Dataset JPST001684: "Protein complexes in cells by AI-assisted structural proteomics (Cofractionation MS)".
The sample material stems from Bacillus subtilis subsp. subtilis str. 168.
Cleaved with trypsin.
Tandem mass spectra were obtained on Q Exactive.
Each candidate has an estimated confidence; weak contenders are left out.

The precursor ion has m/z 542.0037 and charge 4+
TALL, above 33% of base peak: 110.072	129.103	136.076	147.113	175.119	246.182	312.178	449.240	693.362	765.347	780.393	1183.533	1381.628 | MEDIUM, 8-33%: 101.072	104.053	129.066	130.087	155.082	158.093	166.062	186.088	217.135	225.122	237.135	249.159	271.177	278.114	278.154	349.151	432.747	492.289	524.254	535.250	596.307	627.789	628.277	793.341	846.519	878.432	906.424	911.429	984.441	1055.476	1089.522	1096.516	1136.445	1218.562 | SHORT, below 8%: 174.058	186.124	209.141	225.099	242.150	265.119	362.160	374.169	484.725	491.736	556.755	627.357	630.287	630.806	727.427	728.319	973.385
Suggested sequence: AGASHMTHLYNAMSPFHHR
Assignment confidence: 0.99
PTMs: none
Mass error: +0.6 ppm
Intensity explained: 62%
Backbone bonds with an ion: 12 of 18
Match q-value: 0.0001
Organism: Bacillus subtilis
Order taken from the database: A1-G2, A3-H8
Ion assignments: 101.072: a2+, 104.053: Imm-M, 110.072: Imm-H, 129.066: b2+, 136.076: Imm-Y, 158.093: y1-NH3+, 175.119: y1+, 186.088: NA internal, 225.099: SH internal, 225.122: y3++, 265.119: b8+++, 278.114: YN internal, 312.178: y2+, 349.151: YNA internal, 449.240: y3+, 491.736: y8++, 535.250: b10++, 596.307: y4+, 627.789: b12++, 630.287: y10++, 693.362: y5+, 728.319: b14-NH3++, 765.347: a8+, 780.393: y6+, 793.341: b8+, 878.432: a9+, 906.424: b9+, 911.429: y7+, 1096.516: y9+, 1183.533: b11+